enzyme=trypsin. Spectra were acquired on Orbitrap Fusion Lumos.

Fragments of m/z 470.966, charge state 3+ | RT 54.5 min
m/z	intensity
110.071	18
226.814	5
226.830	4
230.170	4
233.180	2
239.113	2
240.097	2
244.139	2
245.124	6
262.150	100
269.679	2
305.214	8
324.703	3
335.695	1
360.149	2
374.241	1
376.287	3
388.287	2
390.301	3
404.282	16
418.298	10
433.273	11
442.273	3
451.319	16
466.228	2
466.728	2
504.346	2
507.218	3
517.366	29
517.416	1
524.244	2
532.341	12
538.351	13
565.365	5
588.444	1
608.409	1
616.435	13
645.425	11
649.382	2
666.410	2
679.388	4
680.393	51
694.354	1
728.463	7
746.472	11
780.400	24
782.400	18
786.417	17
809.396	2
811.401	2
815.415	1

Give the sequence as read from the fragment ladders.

Precursor m/z 470.966 at 3+ works out to 1409.876 Da neutral mass.

For the y series, read from the C-terminus and start from water plus a proton (19.018):
y1 451.319: +432.301 = K(+304.21)
y2 538.351: +87.032 = S
y3 666.410: +128.059 = Q
Gap between the last y ion and the whole peptide (MH+): 744.47 = unidentified residues

b-ion series, N-terminus onward, starting at 1.007 (a proton):
b1 404.282: +403.275 = V with the terminal +304.21
b2 517.366: +113.084 = L/I
b3 616.435: +99.069 = V

Between the cleavages of b 616.435 and y 666.410, by the precursor mass: 129.05 = E

This spectrum was matched to [TMTpro]-VLVEQSK[TMTpro], which has a computed mass of 1409.874 Da. The mass differences alone cannot distinguish L from I.

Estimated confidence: secure, 98%
Identified fragments:
y2^2+ 269.679
whole tag 305.214
y3-18^2+ 324.703
a1 376.287
b1 404.282
y1 451.319
b2 517.366
y2 538.351
a3 588.444
b3 616.435
y3-17 649.382
y3 666.410